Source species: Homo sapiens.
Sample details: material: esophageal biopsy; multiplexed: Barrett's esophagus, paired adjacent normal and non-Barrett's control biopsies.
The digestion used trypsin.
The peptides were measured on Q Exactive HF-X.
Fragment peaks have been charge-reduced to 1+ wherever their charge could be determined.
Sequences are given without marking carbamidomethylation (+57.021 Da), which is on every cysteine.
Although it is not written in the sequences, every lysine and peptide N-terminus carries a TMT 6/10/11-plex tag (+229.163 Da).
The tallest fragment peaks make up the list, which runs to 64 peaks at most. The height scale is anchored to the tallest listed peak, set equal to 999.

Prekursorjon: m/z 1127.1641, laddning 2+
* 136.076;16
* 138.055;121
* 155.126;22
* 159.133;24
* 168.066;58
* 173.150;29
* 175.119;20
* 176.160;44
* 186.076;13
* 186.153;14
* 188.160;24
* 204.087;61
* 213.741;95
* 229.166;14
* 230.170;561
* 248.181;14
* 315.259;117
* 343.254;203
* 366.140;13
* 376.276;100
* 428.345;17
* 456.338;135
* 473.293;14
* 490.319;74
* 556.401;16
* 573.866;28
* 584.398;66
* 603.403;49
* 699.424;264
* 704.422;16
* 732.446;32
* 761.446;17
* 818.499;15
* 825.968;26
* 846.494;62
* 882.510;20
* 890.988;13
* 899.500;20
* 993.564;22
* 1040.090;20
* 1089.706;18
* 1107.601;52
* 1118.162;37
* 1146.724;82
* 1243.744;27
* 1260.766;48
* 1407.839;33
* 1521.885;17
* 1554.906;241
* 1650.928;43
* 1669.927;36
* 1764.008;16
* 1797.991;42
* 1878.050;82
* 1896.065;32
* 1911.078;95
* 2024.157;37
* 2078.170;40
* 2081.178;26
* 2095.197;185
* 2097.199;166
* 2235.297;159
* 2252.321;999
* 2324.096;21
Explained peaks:
- 376.276: y1 +K
- 490.319: y2 +N
- 603.403: y3 +L
- 732.446: y4 +E
- 1089.706: y5 +K
- 1146.724: y6 +G
- 573.866: y6^2
- 1260.766: y7 +N
- 1407.839: y8 +F
- 704.422: y8^2
- 1554.906: y9 +F
- 1669.927: y10 +D
- 1797.991: y11 +Q
- 899.500: y11^2
- 1911.078: y12 +L
- 343.254: b1 +L
- 456.338: b2 +L
- 584.398: b3 +Q
- 699.424: b4 +D
- 846.494: b5 +F
- 993.564: b6 +F
- 1107.601: b7 +N
- 1521.885: b9 +GK
- 761.446: b9^2
- 1650.928: b10 +E
- 825.968: b10^2
- 1764.008: b11 +L
- 882.510: b11^2
- 1878.050: b12 +N
- 473.293: y2-NH3
- 1243.744: y7-NH3
- 890.988: y11-NH3^2
- 315.259: a1
- 428.345: a2
- 556.401: a3
- 818.499: a5
- 1118.162: parent-H2O^2
- 230.170: whole tag
Suggested sequence: LLQDFFNGKELNK - confident
Calculated monoisotopic mass: 2252.3137 Da
Mass error: -0.0 ppm
Intensity explained: 55%
Bond coverage: 12 of 12
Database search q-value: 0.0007
Observed mass: 2252.314 Da